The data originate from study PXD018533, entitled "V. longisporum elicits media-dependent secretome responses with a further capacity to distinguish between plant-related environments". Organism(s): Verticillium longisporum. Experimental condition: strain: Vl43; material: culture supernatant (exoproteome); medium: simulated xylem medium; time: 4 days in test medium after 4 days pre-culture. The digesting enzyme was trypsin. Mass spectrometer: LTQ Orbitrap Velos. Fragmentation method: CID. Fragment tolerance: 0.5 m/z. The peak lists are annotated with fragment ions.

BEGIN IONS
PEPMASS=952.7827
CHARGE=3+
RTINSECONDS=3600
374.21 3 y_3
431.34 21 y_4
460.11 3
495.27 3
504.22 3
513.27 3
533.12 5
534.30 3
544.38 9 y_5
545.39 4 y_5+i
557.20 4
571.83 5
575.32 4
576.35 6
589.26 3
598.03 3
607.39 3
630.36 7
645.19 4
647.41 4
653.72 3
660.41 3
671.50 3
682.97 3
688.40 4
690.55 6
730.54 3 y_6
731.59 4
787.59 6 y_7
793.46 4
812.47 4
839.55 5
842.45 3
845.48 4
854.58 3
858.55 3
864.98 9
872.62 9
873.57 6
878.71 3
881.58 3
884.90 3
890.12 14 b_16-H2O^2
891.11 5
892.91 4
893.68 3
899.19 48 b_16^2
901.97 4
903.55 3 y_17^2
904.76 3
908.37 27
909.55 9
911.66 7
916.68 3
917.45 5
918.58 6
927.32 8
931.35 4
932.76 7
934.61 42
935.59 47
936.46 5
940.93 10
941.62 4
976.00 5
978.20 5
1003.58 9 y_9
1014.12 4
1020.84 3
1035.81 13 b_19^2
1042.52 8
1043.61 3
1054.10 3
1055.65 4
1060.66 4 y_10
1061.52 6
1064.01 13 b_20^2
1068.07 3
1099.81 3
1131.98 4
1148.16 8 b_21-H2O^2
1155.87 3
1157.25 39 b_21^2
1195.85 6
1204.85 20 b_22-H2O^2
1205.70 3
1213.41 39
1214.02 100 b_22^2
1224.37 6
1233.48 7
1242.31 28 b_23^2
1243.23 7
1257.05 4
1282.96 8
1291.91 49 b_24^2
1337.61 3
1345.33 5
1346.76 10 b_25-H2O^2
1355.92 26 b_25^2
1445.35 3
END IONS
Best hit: C[Carbamidomethyl]SHFPSDYGALAVDYLGTDGWIGVQK (99%)
PTMs: carbamidomethylation on C1
Chemical formula: C129H186N32O40S
Calculated monoisotopic mass: 2855.3225 Da
Share of listed intensity explained: 47%
Backbone bonds with an ion: 10 of 25
Order not shown by the fragments: C1-G9, A10-L16, T18-D19